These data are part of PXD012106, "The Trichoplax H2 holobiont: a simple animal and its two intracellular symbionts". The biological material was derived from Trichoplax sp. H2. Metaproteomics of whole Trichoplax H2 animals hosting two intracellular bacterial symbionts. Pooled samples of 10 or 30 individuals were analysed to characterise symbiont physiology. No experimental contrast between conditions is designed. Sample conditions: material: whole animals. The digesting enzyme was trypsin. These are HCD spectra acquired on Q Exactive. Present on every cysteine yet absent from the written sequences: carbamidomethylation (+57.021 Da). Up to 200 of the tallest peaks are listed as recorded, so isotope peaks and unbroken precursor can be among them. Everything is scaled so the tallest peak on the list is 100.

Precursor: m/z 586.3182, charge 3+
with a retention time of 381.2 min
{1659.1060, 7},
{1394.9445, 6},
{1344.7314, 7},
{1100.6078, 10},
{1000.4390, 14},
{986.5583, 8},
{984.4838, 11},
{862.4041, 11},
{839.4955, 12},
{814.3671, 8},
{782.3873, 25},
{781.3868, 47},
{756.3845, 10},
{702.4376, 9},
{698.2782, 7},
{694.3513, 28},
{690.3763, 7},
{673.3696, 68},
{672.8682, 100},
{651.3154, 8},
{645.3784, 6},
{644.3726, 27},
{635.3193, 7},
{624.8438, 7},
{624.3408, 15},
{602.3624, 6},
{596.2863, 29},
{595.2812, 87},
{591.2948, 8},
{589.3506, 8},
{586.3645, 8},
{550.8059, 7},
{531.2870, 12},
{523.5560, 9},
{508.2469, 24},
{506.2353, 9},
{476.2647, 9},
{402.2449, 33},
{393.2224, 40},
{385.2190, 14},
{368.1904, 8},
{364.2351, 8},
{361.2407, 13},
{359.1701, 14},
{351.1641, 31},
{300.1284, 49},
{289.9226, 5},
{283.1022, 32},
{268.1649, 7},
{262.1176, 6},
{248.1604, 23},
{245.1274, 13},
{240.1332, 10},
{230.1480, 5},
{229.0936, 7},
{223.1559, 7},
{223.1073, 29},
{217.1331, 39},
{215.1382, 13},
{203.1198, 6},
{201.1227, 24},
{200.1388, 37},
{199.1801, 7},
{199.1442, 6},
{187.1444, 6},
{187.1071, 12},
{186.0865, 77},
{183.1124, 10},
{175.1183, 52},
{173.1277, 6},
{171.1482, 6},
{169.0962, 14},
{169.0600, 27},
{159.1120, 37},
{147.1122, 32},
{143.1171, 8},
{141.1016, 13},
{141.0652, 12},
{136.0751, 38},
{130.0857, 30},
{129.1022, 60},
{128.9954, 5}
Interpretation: ANNIPFNFHLIDLTK - high
Precursor mass error: +1.1 ppm
Share of listed intensity explained: 40%
Backbone bonds with an ion: 13 of 14
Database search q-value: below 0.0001
Order not shown by the fragments: A1-N2
Peak annotations: 129.1022 y1-H2O, 130.0857 y1-NH3, 147.1122 y1, 169.0600 b2-NH3, 186.0865 b2, 230.1480 y2-H2O, 248.1604 y2, 283.1022 b3-NH3, 300.1284 b3, 359.1701 int. PFN, 361.2407 y3, 364.2351 int. HLI, 476.2647 y4, 506.2353 int. PFNF, 550.8059 y9^2, 589.3506 y5, 624.3408 y10^2, 624.8438 y10^2 M+1, 672.8682 y11^2, 673.3696 y11^2 M+1, 702.4376 y6, 756.3845 int. PFNFHL, 839.4955 y7, 986.5583 y8, 1100.6078 y9, 1344.7314 y11